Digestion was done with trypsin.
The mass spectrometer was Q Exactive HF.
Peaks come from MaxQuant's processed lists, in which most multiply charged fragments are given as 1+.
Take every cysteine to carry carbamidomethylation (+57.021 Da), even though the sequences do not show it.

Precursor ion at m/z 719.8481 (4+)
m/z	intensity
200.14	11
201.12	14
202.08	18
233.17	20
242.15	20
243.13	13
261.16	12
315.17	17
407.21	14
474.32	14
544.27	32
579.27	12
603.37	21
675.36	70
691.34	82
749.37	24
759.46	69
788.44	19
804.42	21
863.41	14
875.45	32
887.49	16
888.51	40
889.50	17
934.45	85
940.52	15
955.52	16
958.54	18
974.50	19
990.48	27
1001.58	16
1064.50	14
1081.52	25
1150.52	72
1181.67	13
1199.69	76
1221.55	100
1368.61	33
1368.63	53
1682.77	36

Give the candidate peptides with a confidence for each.
GAHAGQGLGNAFLSNIFACDAIFHMTR, 99%

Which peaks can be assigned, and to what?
[(201.12, "internal LS"), (202.08, "internal SN"), (233.17, "internal FL-CO"), (261.16, "internal FL"), (315.17, "internal LSN"), (407.21, "y3+"), (544.27, "y4+"), (579.27, "b7+"), (691.34, "y5+"), (749.37, "b9+"), (804.42, "y6+"), (863.41, "b10+"), (875.45, "y7+"), (934.45, "b11+"), (990.48, "y8+"), (1064.50, "y18++"), (1081.52, "b12+"), (1150.52, "y9+"), (1221.55, "y10+"), (1368.61, "y11+"), (1682.77, "y14+")]

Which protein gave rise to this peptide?
Obg-like ATPase 1 (ola1, Q7ZU42), residues 99 to 125.

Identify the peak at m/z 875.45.
The ion at m/z 875.45 is y7+, corresponding to the last 7 residues (AIFHMTR), charge 1+.

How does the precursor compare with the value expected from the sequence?
Referenced to the computed m/z of 719.8484, the error is -0.5 ppm.